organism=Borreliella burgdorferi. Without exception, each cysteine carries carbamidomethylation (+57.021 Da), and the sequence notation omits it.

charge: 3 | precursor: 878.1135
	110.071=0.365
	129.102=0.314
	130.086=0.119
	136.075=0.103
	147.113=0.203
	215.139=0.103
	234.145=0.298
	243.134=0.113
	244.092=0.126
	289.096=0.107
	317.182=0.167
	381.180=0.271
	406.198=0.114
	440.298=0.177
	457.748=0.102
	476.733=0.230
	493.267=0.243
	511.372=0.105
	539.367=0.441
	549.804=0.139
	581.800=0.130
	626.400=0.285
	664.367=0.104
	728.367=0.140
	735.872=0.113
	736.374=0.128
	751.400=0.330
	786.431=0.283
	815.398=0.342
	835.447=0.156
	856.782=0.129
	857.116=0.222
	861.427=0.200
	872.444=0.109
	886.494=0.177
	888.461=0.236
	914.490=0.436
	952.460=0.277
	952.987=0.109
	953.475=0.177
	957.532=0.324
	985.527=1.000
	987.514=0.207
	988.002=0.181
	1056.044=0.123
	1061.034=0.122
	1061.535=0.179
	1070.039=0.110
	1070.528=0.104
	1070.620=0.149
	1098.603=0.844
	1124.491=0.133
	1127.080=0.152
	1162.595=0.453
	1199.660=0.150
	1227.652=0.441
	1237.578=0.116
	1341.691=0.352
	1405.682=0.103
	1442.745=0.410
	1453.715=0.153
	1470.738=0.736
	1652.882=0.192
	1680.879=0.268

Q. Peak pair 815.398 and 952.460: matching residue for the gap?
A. The difference is 137.062, which corresponds to histidine (H), residue mass 137.059.

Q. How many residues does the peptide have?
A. 23 residues in total.

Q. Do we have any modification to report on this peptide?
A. Yes. To be listed: oxidation on M21.

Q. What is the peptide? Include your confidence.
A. RGLIVSCQALENEPLHSSFIM[+15.9949]SK
Match probability: 99%
Other candidates: none in contention

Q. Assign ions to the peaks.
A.
- y1+, 147.113
- y2+, 234.145
- y3+, 381.180
- y6+, 728.367
- y7+, 815.398
- y8+, 952.460
- y8++, 476.733
- y10+, 1162.595
- y10++, 581.800
- y12+, 1405.682
- b4+, 440.298
- b5+, 539.367
- b6+, 626.400
- b7+, 786.431
- b8+, 914.490
- b8++, 457.748
- b9+, 985.527
- b9++, 493.267
- b10+, 1098.603
- b10++, 549.804
- b11+, 1227.652
- b12+, 1341.691
- b13+, 1470.738
- b13++, 735.872
- b15+, 1680.879
- b17++, 952.987
- b19++, 1070.039
- y1-H2O+, 129.102
- y1-NH3+, 130.086
- y3-CH4SO+, 317.182
- y6-CH4SO+, 664.367
- y7-CH4SO+, 751.400
- y8-CH4SO+, 888.461
- b13-NH3+, 1453.715
- b19-H2O++, 1061.034
- b19-NH3++, 1061.535
- a5+, 511.372
- a8+, 886.494
- a9+, 957.532
- a10+, 1070.620
- a11+, 1199.660
- a13+, 1442.745
- a15+, 1652.882
- p-CH4SO+++, 856.782
- p-NH3+++, 872.444
- int. LE-CO, 215.139
- int. LE, 243.134
- int. EN, 244.092
- int. CQ, 289.096
- imm H, 110.071
- b13++ isotope, 736.374
- p-CH4SO+++ isotope, 857.116
- b17++ isotope, 953.475
- b19++ isotope, 1070.528

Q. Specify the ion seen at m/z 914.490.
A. At m/z 914.490 the ion is b8+, which denotes the first 8 residues (RGLIVSCQ), charge 1+.

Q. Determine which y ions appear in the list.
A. y1, y2, y3, y6, y7, y8, y10 and y12.